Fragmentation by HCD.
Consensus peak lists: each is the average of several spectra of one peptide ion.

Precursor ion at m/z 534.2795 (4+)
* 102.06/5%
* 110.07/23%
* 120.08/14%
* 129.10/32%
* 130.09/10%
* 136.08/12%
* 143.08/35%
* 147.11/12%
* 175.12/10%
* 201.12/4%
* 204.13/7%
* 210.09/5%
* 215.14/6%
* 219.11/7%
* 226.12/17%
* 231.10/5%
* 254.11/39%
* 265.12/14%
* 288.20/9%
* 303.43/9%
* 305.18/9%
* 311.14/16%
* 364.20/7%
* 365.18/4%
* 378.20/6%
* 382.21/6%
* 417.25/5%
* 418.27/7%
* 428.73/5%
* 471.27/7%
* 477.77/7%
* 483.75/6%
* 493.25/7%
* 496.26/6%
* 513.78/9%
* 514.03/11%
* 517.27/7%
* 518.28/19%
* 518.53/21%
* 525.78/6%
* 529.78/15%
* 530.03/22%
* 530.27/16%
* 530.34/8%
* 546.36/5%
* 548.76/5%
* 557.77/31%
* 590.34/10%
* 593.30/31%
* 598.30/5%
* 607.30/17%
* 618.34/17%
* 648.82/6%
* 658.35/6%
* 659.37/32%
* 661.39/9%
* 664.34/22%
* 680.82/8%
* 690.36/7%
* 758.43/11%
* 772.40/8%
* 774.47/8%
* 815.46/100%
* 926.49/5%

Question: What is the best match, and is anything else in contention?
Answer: RTVNFHTEEVM(ox)LDKITGK
Estimated confidence: almost certain
Also possible: nothing close

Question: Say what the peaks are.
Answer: {"102.06": "imm E", "110.07": "imm H", "120.08": "imm F", "129.10": "y1-H2O", "130.09": "y1-NH3", "147.11": "y1", "201.12": "y4-NH3 2+", "204.13": "y2", "305.18": "y3", "378.20": "b6 2+", "418.27": "y4", "428.73": "b7 2+", "471.27": "b4", "493.25": "b8 2+", "518.28": "precursor-CH4SO 4+", "518.53": "precursor-CH4SO 4+ M+1", "529.78": "precursor-H2O 4+", "530.03": "precursor-NH3 4+", "530.27": "precursor-NH3 4+ M+1", "546.36": "y5", "548.76": "b9-H2O 2+", "557.77": "b9 2+", "590.34": "a5", "598.30": "b10-H2O 2+", "607.30": "b10 2+", "618.34": "b5", "658.35": "y12-CH4SO 2+", "661.39": "y6", "680.82": "b11 2+", "690.36": "y12 2+", "774.47": "y7"}

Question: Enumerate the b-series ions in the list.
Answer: b4, b5, b6, b7, b8, b9, b10 and b11.

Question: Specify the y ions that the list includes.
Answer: y1, y2, y3, y4, y5, y6, y7 and y12.

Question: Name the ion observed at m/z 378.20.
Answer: The signal at m/z 378.20 corresponds to b6 2+, namely the first 6 residues (RTVNFH), charge 2+.